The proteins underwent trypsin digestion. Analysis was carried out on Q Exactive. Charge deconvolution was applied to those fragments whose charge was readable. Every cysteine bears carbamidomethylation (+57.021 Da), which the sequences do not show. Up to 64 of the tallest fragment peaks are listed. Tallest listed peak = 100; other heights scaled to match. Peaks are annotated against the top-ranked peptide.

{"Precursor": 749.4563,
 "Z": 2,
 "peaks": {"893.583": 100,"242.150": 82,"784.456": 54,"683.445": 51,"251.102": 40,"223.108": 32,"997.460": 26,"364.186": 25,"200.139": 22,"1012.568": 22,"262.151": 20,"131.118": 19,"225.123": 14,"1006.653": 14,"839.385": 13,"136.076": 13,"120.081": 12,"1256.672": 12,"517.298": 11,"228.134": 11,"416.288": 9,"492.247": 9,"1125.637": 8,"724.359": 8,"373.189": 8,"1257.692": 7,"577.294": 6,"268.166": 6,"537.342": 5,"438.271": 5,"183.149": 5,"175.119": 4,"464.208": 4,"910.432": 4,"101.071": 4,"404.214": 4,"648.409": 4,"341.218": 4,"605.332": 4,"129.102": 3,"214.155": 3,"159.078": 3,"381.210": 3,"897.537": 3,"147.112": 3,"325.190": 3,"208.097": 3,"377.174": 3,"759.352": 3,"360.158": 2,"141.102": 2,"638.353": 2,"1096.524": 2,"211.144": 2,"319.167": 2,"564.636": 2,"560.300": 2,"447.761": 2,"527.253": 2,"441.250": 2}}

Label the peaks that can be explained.
101.071 [Imm-Q], 129.102 [y1-H2O], 136.076 [Imm-Y], 147.112 [y1], 223.108 [a2], 228.134 [internal-AVG], 251.102 [b2], 268.166 [internal-PAV], 341.218 [internal-AVGL], 364.186 [b3], 416.288 [y4], 438.271 [internal-PAVGL], 492.247 [b4], 537.342 [internal-PAVGLV], 605.332 [b5], 683.445 [y7], 893.583 [y9], 1006.653 [y10]

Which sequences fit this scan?
SYLQLPIPAVGLVK 99%

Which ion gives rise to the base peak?
The m/z 893.583 peak is y9, meaning the last 9 residues (PIPAVGLVK), charge 1+.

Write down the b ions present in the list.
b2, b3, b4 and b5.

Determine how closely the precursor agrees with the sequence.
+0.9 ppm, based on a calculated m/z of 749.4556.